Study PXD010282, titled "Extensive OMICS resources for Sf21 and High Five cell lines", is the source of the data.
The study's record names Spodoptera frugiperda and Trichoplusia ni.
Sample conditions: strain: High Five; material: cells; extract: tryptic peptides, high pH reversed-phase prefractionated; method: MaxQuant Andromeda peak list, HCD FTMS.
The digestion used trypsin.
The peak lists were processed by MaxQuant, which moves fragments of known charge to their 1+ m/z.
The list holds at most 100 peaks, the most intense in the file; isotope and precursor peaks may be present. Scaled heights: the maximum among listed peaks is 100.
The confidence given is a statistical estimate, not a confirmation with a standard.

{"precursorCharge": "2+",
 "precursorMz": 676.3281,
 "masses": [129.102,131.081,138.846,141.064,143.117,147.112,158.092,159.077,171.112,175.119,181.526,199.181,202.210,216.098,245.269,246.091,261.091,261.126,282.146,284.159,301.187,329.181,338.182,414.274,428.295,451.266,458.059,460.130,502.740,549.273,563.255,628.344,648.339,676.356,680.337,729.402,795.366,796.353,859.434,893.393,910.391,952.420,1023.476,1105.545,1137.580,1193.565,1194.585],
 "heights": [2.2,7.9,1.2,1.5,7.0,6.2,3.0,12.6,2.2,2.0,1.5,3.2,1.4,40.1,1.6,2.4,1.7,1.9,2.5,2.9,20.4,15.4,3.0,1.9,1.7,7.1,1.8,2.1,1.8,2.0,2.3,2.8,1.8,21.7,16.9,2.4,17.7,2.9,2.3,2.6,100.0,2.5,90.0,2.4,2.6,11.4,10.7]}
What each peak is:
910.391,y7
1023.476,y8
216.098,b3
301.187,a4
795.366,y6
680.337,y5
329.181,b4
159.077,b2
131.081,a2
451.266,y3
143.117,internal-GL-CO
158.092,y1-NH3
338.182,y2
171.112,internal-GL
460.130,internal-DDND
175.119,y1
141.064,b2-H2O
Candidate sequences:
- SAGLIDDNDIYR: confident
Elemental formula: C57H90N16O22
Calculated monoisotopic mass: 1350.6416 Da
Error: +0.1 ppm
Matched intensity: 77%
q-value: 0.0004
Peptide ends: one end was not made by the enzyme